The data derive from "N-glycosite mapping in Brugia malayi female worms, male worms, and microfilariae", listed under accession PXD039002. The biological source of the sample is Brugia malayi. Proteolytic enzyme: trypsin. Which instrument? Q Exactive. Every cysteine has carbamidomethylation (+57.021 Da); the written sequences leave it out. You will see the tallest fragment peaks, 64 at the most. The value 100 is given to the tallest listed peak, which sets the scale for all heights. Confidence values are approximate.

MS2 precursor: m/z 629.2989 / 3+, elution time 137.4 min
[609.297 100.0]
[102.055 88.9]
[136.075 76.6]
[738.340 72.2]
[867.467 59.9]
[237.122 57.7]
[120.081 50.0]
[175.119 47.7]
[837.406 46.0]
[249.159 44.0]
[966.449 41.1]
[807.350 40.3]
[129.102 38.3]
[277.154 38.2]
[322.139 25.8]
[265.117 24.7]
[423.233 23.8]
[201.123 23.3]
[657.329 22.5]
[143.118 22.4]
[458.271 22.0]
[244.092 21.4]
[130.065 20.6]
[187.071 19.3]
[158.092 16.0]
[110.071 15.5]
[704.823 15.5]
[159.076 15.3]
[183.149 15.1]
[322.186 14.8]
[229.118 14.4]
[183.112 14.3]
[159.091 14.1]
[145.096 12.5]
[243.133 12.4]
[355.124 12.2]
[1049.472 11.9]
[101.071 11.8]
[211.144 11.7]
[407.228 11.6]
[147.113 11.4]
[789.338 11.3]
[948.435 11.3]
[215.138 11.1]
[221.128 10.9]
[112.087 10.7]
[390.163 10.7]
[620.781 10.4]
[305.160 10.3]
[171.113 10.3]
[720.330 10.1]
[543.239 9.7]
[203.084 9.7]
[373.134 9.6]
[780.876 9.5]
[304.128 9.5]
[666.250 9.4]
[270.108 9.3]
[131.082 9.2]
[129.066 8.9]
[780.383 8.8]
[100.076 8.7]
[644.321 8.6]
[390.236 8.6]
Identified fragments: 102.055 immonium E, 112.087 immonium R-NH3, 120.081 immonium F, 136.075 immonium Y, 143.118 internal-GI-CO, 158.092 y1-NH3, 159.076 internal-EG-CO, 171.113 internal-GI, 175.119 y1, 187.071 internal-EG, 201.123 internal-EV-CO, 215.138 internal-IE-CO, 229.118 internal-EV, 237.122 a2, 243.133 internal-IE, 244.092 internal-EN, 265.117 b2, 304.128 b3-H2O, 305.160 y2-NH3, 322.139 b3, 322.186 y2, 355.124 internal-ENE-H2O, 373.134 internal-ENE, 423.233 y3, 609.297 y5, 720.330 y6-H2O, 738.340 y6, 789.338 b7-H2O, 807.350 b7, 837.406 y7, 948.435 y8-H2O, 966.449 y8, 1049.472 b9
Top candidate: TYGIENEIEVEGETFR, probability 0.99
Modified residues: none
Backbone bonds with an ion: 10 of 15
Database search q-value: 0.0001
Source protein: Vitellogenin domain-containing protein (Bm14109, A0A4E9FEZ1)
Species: Brugia malayi
Neutral mass: 1884.875 Da